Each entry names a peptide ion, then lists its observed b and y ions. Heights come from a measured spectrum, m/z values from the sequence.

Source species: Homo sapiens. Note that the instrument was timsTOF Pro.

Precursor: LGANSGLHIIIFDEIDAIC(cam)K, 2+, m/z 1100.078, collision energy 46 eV
606.292   60 <y5>
613.330   84 <b7>
750.389   93 <b8>
848.418   91 <y7>
863.473   100 <b9>
1336.682   78 <y11>

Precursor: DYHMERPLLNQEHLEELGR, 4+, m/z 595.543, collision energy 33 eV
345.224   57 <y3>
416.156   58 <b3>
427.230   75 <y7++>
465.200   44 <b7++>
474.267   46 <y4>
491.751   42 <y8++>
547.197   23 <b4>
555.781   55 <y9++>
603.310   49 <y5>
612.802   55 <y10++>
635.306   35 <b10++>
699.335   23 <b11++>
716.394   100 <y6>
725.886   39 <y12++>
763.856   40 <b12++>
774.412   29 <y13++>
853.453   54 <y7>
916.984   37 <y15++>
953.449   42 <b15++>
982.495   11 <y8>
982.505   29 <y16++>

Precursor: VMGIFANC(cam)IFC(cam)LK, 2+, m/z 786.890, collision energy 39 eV
288.138   100 <b3>
401.222   68 <b4>
420.228   52 <y3>
567.296   76 <y4>
680.380   56 <y5>
840.411   42 <y6>
954.454   95 <y7>
1006.485   47 <b9>
1025.491   41 <y8>
1172.559   54 <y9>
1342.665   42 <y11>
1473.705   49 <y12>

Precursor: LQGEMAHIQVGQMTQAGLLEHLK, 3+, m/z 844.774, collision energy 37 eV
397.256   99 <y3>
428.214   46 <b4>
440.766   9 <y8++>
504.750   88 <b9++>
504.795   78 <y9++>
526.298   74 <y4>
555.319   96 <y10++>
620.840   86 <y11++>
630.292   44 <b6>
639.382   58 <y5>
646.824   89 <b12++>
712.345   65 <b13++>
752.466   54 <y6>
762.914   94 <y14++>
767.350   82 <b7>
809.488   34 <y7>
862.416   78 <b16++>
880.435   32 <b8>
880.525   100 <y8>
952.015   46 <y17++>
1008.493   66 <b9>
1008.584   41 <y9>
1053.053   32 <y19++>
1107.562   45 <b10>
1109.631   43 <y10>
1137.062   75 <b21++>
1146.085   84 <y21++>
1240.672   38 <y11>
1292.642   82 <b12>
1423.682   58 <b13>
1425.752   69 <y13>
1524.730   64 <b14>

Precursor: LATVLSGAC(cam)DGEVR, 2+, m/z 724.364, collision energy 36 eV
385.245   43 <b4>
460.251   100 <y4>
498.329   48 <b5>
575.278   96 <y5>
806.346   83 <y7>
863.368   7 <y8>
950.400   51 <y9>
1063.484   48 <y10>
1174.541   23 <b12>